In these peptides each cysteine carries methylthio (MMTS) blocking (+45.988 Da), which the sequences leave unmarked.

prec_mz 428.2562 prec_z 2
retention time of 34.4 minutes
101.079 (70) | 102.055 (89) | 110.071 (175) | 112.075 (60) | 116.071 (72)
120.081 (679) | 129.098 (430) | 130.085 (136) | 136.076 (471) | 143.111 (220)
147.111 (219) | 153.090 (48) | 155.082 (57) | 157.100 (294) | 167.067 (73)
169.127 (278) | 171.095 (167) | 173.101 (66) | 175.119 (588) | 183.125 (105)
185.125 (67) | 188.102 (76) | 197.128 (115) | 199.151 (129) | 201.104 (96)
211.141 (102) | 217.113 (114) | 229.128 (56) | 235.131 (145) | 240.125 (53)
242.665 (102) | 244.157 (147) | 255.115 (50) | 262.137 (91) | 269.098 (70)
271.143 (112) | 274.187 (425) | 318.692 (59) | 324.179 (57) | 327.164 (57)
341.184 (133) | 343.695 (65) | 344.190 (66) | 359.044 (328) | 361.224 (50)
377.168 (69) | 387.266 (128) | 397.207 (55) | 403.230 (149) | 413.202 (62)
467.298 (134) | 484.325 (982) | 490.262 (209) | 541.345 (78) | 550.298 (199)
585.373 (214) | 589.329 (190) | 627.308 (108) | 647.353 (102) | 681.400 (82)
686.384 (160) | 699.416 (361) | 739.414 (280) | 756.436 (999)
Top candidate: VGNTPLVR
Match confidence: confident, 99%
Close rivals: n/a
Mods: none; Elemental formula: C37H66N12O11; Calculated mass: 854.4974 Da; Intensity explained: 39%; Bonds covered: 6 of 7; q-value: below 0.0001; Species: Gallus gallus; Neutral mass: 854.498 Da
Assignments:
101.079 (70) <?> | 102.055 (89) <?> | 110.071 (175) <?> | 112.075 (60) <?> | 116.071 (72) <?>
120.081 (679) <?> | 129.098 (430) <?> | 130.085 (136) <?> | 136.076 (471) <?> | 143.111 (220) <?>
147.111 (219) <?> | 153.090 (48) <?> | 155.082 (57) <?> | 157.100 (294) <b2> | 167.067 (73) <?>
169.127 (278) <?> | 171.095 (167) <?> | 173.101 (66) <?> | 175.119 (588) <y1> | 183.125 (105) <?>
185.125 (67) <?> | 188.102 (76) <?> | 197.128 (115) <?> | 199.151 (129) <?> | 201.104 (96) <?>
211.141 (102) <?> | 217.113 (114) <?> | 229.128 (56) <?> | 235.131 (145) <?> | 240.125 (53) <?>
242.665 (102) <y4(2+)> | 244.157 (147) <?> | 255.115 (50) <?> | 262.137 (91) <?> | 269.098 (70) <?>
271.143 (112) <b3> | 274.187 (425) <y2> | 318.692 (59) <?> | 324.179 (57) <?> | 327.164 (57) <?>
341.184 (133) <?> | 343.695 (65) <?> | 344.190 (66) <?> | 359.044 (328) <?> | 361.224 (50) <?>
377.168 (69) <?> | 387.266 (128) <?> | 397.207 (55) <?> | 403.230 (149) <?> | 413.202 (62) <?>
467.298 (134) <y4-NH3> | 484.325 (982) <y4> | 490.262 (209) <?> | 541.345 (78) <?> | 550.298 (199) <?>
585.373 (214) <y5> | 589.329 (190) <?> | 627.308 (108) <?> | 647.353 (102) <?> | 681.400 (82) <b7>
686.384 (160) <?> | 699.416 (361) <y6> | 739.414 (280) <y7-NH3> | 756.436 (999) <y7>

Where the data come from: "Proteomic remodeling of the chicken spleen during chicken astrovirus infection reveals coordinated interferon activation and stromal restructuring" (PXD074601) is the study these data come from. Organism(s): Gallus gallus. Experimental condition: strain: specific-pathogen-free White Leghorn; material: spleen; time: 4 days post-infection. The peptides come from proteins digested with trypsin. Instrument used: Q Exactive.